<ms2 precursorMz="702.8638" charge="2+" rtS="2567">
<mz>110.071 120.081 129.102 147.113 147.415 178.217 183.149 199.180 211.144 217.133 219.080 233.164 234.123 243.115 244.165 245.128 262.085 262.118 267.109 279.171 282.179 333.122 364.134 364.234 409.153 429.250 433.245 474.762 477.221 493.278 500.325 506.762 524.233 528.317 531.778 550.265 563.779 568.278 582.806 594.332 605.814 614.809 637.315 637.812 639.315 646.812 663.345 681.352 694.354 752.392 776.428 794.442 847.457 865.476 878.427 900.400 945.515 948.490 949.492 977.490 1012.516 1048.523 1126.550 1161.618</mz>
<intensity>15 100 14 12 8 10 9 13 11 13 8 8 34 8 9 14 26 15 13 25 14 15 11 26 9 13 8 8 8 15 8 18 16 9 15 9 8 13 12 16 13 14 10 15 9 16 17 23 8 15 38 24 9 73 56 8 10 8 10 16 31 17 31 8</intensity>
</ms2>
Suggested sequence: IIHETSLAM(+15.99)NFL
Conf.: high, 99%
Modifications: oxidation on M9
Chemical formula: C63H101N15O19S
Cleavages seen: 9 of 11
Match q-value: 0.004
Fragment assignments: 279.171: y2; 364.234: b3; 493.278: b4; 594.332: b5; 681.352: b6; 794.442: b7; 865.476: b8; 433.245: b8(2+); 1012.516: b9; 506.762: b9(2+); 1126.550: b10; 563.779: b10(2+); 637.315: b11(2+); 977.490: y9-CH4SO; 637.812: y11-NH3(2+); 663.345: b6-H2O; 776.428: b7-H2O; 847.457: b8-H2O; 199.180: a2; 694.354: prec-NH3(2+); 219.080: int. AM(+15.99); 234.123: int. NF-CO; 262.085: int. M(+15.99)N; 262.118: int. NF; 267.109: int. HE; 333.122: int. AM(+15.99)N; 409.153: int. M(+15.99)NF; 110.071: H immonium; 120.081: F immonium

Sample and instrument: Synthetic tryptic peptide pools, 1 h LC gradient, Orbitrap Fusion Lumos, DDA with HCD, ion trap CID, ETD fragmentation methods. Sample details: run type: standard; material: synthetic tryptic peptide pool. MS/MS fragmentation: HCD. No biological sample was used; the peptides were synthesised.